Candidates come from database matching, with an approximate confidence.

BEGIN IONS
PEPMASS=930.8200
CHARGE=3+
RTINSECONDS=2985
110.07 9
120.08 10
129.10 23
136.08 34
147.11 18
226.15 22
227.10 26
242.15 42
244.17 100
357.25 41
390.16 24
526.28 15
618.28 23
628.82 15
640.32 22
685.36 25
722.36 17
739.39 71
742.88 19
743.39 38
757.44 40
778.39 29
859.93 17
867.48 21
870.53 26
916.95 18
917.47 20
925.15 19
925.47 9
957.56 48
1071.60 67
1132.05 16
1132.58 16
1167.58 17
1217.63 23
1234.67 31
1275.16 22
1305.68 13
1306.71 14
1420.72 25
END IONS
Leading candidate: IQFHNVKPEYLDAYNSLTEAVLPK via the M+1 peak, 0.90
Mods: none
Share of listed intensity explained: 90%
Bond coverage: 18 of 23
Protein: Protein NipSnap homolog 1 (NIPSNAP1, Q9BPW8)
Residues: 74-97
Protein's organism: Homo sapiens
Order not shown by the fragments: I1-Q2, F3-H4, P8-Y10, T18-E19
What each peak is:
y1: 147.11
y2: 244.17
y3: 357.25
y7: 757.44
y8: 870.53
y9: 957.56
y10: 1071.60
y11: 1234.67
y13: 1420.72
b2: 242.15
b4: 526.28
b5: 640.32
b6: 739.39
b7: 867.48
b10 2+: 628.82
b11 2+: 685.36
b12 2+: 742.88
b13 2+: 778.39
b14 2+: 859.93
b15 2+: 916.95
b19 2+: 1132.05
b20 2+: 1167.58
y1-H2O: 129.10
y2-H2O: 226.15
y11-NH3: 1217.63
b6-NH3: 722.36
internal-PE: 227.10
internal-PEY: 390.16
internal-PEYLD: 618.28
imm. H: 110.07
imm. F: 120.08
imm. Y: 136.08
b12 2+ 13C: 743.39

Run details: The sample originates from Homo sapiens. The peptides come from proteins digested with trypsin. Fragmentation was carried out by HCD.